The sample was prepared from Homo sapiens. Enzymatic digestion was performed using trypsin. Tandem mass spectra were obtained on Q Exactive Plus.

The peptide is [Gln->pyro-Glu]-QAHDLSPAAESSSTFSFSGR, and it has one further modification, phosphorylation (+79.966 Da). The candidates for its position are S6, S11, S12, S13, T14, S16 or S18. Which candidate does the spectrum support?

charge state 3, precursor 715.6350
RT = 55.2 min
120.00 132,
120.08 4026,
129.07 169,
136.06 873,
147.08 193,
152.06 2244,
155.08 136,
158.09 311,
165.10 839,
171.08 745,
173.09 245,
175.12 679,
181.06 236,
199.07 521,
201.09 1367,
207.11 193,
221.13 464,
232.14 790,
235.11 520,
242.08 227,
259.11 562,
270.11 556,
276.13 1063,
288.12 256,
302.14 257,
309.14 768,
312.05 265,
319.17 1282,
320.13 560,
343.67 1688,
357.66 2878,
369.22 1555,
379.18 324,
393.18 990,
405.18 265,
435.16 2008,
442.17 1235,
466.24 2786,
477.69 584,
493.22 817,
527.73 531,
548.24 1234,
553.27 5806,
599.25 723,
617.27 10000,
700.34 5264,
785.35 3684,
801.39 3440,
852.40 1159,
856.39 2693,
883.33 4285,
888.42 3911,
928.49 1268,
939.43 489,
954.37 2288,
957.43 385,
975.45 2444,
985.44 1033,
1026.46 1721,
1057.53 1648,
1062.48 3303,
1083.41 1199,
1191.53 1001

S6 carries the modification: [Gln->pyro-Glu]-QAHDLS[Phospho]PAAESSSTFSFSGR. S6 fits b8 at 883.33, b9 at 954.37 and y10 at 1062.48; the alternative, S11, fails to. ion(s): b8 at 883.33, y9 at 975.45 and y10 at 1062.48 | fits: S6 | does not fit: S12. Fits S6, not S13: b8 at 883.33, y8 at 888.42 and y10 at 1062.48.

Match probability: 0.99
Peak assignments:
immonium F 120.08
b3-NH3(2+) 152.06
a2 155.08
y1-NH3 158.09
int. AE-CO 173.09
y1 175.12
int. AE 201.09
int. FS-CO 207.11
y2 232.14
int. FS 235.11
int. AES-H2O 270.11
int. AES 288.12
y3-NH3 302.14
b6-H3PO4(2+) 309.14
y3 319.17
b3 320.13
b7-H3PO4(2+) 357.66
b8-H3PO4(2+) 393.18
b4 435.16
b8(2+) 442.17
y4 466.24
b9(2+) 477.69
b10-H3PO4(2+) 493.22
b5 548.24
y5 553.27
b6-H3PO4 617.27
y6 700.34
b8-H3PO4 785.35
y7 801.39
b9-H3PO4 856.39
b8 883.33
y8 888.42
b9 954.37
y9-H2O 957.43
y9 975.45
b10-H3PO4 985.44
y10 1062.48
b10 1083.41
y11 1191.53